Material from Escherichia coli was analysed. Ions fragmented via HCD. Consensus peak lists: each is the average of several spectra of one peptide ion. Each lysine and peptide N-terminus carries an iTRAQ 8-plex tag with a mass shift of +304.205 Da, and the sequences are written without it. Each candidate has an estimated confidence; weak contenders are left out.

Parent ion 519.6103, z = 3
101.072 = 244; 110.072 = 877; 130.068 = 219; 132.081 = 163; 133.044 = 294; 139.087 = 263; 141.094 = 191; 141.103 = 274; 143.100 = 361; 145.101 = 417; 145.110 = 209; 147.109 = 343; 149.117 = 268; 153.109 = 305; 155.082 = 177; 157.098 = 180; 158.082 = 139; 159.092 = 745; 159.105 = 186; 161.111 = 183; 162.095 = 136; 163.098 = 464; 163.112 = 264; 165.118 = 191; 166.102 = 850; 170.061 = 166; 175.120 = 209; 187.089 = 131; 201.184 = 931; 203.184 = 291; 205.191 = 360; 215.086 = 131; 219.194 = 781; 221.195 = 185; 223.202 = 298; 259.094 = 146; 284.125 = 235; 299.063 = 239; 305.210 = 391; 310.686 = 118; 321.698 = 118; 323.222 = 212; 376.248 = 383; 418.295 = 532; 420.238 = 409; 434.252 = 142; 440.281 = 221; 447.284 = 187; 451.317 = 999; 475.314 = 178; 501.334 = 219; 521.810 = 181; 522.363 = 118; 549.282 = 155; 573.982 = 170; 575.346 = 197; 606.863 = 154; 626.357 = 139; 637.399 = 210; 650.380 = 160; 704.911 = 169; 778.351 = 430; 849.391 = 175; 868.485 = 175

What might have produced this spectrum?
DENDAAWK (prob. 99%)

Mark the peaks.
159.092 [immonium W], 305.210 [tag ion], 310.686 [y2-NH3²⁺], 420.238 [b1], 451.317 [y1], 549.282 [b2], 637.399 [y2], 778.351 [b4], 849.391 [b5]

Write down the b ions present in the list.
b1, b2, b4 and b5.

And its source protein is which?
Glycine betaine-binding protein YehZ (yehZ, P33362), residues 92 to 99.